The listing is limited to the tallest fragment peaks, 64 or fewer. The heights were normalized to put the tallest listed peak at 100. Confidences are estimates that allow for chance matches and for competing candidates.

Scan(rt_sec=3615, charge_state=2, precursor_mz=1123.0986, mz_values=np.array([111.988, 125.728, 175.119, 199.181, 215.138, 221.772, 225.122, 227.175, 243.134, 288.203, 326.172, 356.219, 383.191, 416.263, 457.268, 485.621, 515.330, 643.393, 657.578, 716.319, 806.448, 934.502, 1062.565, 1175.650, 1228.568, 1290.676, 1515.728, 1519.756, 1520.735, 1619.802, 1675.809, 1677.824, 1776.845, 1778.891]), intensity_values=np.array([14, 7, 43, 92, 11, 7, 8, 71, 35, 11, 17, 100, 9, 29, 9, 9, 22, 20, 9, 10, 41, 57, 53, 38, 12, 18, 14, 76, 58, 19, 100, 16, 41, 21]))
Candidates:
#1 IIELTGVNDDLQQYQVQIR 0.99
PTMs: none
Chemical formula: C98H161N27O33
Intensity explained: 76%
Source protein: Uncharacterized protein (TPE_0320, S6A2M9)
Neutral mass: 2244.183 Da
Stretches of unproven order: L4-T5, G6-V7, N8-D9
Peak annotations:
175.119 y1
199.181 a2
215.138 internal LT
225.122 internal IE-H2O
227.175 b2
243.134 internal IE
288.203 y2
356.219 b3
416.263 y3
457.268 internal IELT
515.330 y4
643.393 y5
806.448 y6
934.502 y7
1062.565 y8
1175.650 y9
1290.676 y10
1519.756 y12
1675.809 y14

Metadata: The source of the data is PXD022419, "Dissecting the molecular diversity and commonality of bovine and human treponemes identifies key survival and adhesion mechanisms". The sample: organism: Treponema pedis; material: cell pellet. Proteolysis was carried out with trypsin. Data were collected on Q Exactive.